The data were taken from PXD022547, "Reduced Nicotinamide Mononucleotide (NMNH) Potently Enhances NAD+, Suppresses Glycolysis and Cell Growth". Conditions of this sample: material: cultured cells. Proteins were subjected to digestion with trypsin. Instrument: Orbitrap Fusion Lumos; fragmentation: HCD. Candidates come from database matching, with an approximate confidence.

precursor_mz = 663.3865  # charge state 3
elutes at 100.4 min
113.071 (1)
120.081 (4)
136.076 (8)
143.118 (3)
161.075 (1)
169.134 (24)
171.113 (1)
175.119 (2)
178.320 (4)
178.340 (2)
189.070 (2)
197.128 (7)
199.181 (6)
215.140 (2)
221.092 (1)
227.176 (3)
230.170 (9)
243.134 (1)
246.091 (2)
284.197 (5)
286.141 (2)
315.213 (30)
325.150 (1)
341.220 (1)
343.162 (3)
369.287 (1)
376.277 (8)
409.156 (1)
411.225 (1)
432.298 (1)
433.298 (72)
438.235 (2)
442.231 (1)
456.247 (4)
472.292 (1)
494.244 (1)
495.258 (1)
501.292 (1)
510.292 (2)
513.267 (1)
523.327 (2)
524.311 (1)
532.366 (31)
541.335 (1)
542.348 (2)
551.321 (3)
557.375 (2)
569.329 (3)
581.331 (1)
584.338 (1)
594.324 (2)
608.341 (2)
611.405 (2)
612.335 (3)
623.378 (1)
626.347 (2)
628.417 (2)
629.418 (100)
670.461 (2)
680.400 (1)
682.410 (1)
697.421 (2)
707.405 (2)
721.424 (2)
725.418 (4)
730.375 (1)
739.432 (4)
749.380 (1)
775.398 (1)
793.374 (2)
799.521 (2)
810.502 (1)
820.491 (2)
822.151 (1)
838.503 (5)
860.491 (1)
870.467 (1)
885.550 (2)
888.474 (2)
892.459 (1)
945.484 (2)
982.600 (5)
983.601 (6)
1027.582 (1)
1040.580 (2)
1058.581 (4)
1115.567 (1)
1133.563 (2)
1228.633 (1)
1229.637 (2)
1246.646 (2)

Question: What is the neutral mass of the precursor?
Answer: 1987.138 Da, the result of (m/z minus 1.00728) times 3.

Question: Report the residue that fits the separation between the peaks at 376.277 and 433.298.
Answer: Measured gap 57.021 versus residue mass 57.021: a match to glycine (G).

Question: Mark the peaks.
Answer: 376.277 y1 | 433.298 y2 | 532.366 y3 | 629.418 y4 | 315.213 y4^2+ | 799.521 y6 | 227.176 b2 | 284.197 b3 | 569.329 b6 | 682.410 b7 | 739.432 b8 | 838.503 b9 | 1058.581 b11 | 1246.646 b13 | 611.405 y4-18 | 551.321 b6-18 | 721.424 b8-18 | 820.491 b9-18 | 1040.580 b11-18 | 1228.633 b13-18 | 199.181 a2 | 541.335 a6 | 143.118 internal LG-28 | 161.075 internal GM-28 | 169.134 internal PV-28 | 171.113 internal LG | 189.070 internal GM | 197.128 internal PV | 221.092 internal YG | 246.091 internal GMG | 286.141 internal LGD | 341.220 internal LGLG | 343.162 internal GLGD | 409.156 internal YGMG | 136.076 Y immonium | 230.170 cleaved tag | 1229.637 b13-18 13C

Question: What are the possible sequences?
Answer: ILGLGDLGVYGMGIPVGK(+229.16)
Confidence: 0.99
Lower-ranked matches: none

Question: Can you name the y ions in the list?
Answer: y1, y2, y3, y4 and y6.

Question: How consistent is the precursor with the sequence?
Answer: Computed m/z 663.3866, giving -0.1 ppm error.